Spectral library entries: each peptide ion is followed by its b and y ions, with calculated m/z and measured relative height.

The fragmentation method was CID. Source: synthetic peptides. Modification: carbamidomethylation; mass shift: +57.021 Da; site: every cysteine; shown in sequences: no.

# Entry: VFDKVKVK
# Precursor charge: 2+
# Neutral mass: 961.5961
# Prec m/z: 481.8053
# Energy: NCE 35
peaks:
246.181,20 y2
247.144,40 b2
358.737,30 y6^2
362.171,40 b3
374.276,30 y3
408.753,10 b7^2
432.271,130 y7^2
473.345,999 y4
490.266,20 b4
589.334,40 b5
601.440,60 y5
716.466,170 y6
717.429,90 b6
816.498,80 b7
863.535,20 y7

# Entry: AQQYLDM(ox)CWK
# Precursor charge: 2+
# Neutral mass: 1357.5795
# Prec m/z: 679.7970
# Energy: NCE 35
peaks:
200.103,120 b2
328.162,280 b3
333.192,90 y2
378.146,10 y5^2
434.688,100 y6^2
491.225,270 b4
493.223,260 y3
516.220,130 y7^2
580.249,679 y8^2
604.309,390 b5
640.258,569 y4
644.278,300 y9^2
719.336,210 b6
755.285,999 y5
866.371,100 b7
868.369,699 y6
1026.402,60 b8
1031.432,899 y7
1159.491,599 y8
1212.481,240 b9

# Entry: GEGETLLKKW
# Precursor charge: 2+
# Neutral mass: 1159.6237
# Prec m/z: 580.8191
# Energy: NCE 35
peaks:
187.071,105 b2
205.097,210 y1
244.093,70 b3
333.192,245 y2
344.231,18 y5^2
373.135,70 b4
394.755,105 y6^2
414.727,35 b8^2
459.276,53 y7^2
461.287,263 y3
474.183,53 b5
478.774,280 b9^2
487.787,999 y8^2
552.308,543 y9^2
574.371,70 y4
587.267,35 b6
687.455,140 y5
700.351,123 b7
788.503,245 y6
828.446,105 b8
917.545,18 y7
956.541,368 b9
974.567,193 y8

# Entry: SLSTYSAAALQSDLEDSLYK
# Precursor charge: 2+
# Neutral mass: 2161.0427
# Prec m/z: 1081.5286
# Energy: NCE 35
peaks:
310.176,20 y2
423.260,40 y3
510.292,100 y4
552.266,30 b5
625.319,150 y5
639.298,30 b6
710.336,40 b7
754.362,150 y6
781.373,70 b8
852.410,130 b9
867.446,130 y7
887.431,30 y16^2
937.955,30 y17^2
965.494,170 b10
981.471,50 y18^2
982.473,410 y8
1069.505,669 y9
1093.552,60 b11
1180.584,370 b12
1197.563,909 y10
1295.611,70 b13
1310.647,999 y11
1381.685,799 y12
1408.695,50 b14
1452.722,509 y13
1523.759,190 y14
1537.738,80 b15
1610.791,280 y15
1652.765,80 b16
1739.797,30 b17
1773.854,40 y16
1852.881,50 b18